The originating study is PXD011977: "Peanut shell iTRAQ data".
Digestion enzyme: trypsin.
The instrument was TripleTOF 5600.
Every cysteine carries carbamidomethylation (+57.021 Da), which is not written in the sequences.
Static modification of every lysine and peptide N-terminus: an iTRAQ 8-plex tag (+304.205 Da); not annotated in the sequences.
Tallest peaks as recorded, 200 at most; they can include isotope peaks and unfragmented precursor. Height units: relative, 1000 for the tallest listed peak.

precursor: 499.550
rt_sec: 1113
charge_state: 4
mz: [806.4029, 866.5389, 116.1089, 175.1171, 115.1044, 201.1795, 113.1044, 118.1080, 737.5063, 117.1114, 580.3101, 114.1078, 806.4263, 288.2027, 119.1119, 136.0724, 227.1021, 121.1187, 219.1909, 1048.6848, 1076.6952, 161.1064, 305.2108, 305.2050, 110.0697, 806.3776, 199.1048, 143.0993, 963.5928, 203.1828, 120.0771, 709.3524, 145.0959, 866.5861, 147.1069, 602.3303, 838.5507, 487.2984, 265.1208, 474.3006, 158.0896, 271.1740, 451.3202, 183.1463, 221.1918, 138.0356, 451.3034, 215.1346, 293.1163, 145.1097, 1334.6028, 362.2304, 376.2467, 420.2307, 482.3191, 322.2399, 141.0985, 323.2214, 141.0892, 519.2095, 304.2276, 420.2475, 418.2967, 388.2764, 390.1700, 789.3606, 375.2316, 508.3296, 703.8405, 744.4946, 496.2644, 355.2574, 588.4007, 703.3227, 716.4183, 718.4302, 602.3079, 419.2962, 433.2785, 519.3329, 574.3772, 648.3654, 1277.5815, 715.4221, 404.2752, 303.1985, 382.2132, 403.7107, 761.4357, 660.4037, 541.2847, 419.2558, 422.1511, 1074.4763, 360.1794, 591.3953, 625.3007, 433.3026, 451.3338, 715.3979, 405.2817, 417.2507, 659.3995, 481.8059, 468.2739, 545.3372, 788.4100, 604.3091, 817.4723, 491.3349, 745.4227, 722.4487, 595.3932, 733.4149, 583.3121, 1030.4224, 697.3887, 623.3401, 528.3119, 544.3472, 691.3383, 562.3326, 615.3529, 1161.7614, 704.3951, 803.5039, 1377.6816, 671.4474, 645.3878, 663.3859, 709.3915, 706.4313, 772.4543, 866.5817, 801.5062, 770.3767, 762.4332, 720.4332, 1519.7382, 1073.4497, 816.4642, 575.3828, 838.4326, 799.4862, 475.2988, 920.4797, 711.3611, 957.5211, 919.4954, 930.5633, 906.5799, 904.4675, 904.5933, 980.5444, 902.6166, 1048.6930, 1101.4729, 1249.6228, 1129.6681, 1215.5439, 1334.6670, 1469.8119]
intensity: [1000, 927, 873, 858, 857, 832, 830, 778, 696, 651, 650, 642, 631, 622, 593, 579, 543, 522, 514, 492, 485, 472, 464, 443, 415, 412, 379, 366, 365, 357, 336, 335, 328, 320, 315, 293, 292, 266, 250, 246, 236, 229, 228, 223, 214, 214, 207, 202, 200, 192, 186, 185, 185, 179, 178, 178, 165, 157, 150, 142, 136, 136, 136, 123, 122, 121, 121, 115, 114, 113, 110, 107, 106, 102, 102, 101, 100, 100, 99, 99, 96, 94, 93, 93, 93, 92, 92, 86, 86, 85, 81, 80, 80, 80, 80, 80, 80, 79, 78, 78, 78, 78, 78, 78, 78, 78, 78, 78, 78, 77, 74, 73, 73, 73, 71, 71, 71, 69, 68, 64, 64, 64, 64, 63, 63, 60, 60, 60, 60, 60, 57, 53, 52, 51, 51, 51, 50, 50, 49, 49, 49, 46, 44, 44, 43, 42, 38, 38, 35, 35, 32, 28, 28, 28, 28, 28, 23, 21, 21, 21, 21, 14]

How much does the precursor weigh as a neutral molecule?
The m/z less the proton mass (1.00728), all multiplied by 4, is 1994.171 Da.

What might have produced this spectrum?
KEPIIPEYELR [almost certain, 99%]

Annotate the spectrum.
806.4029 = y6, 866.5389 = b2, 116.1089 = tag reporter, 175.1171 = y1, 115.1044 = tag reporter, 113.1044 = tag reporter, 118.1080 = tag reporter, 737.5063 = b1, 117.1114 = tag reporter, 580.3101 = y4, 114.1078 = tag reporter, 288.2027 = y2, 119.1119 = tag reporter, 121.1187 = tag reporter, 1076.6952 = b4, 305.2108 = cleaved tag, 963.5928 = b3, 709.3524 = y5, 838.5507 = a2, 158.0896 = y1-NH3, 271.1740 = y2-NH3, 519.2095 = internal PEYE, 403.7107 = y6++, 417.2507 = y3, 595.3932 = b5++, 691.3383 = y5-H2O, 919.4954 = y7, 1048.6930 = a4

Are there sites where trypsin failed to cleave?
1, on the C-terminal side of K1.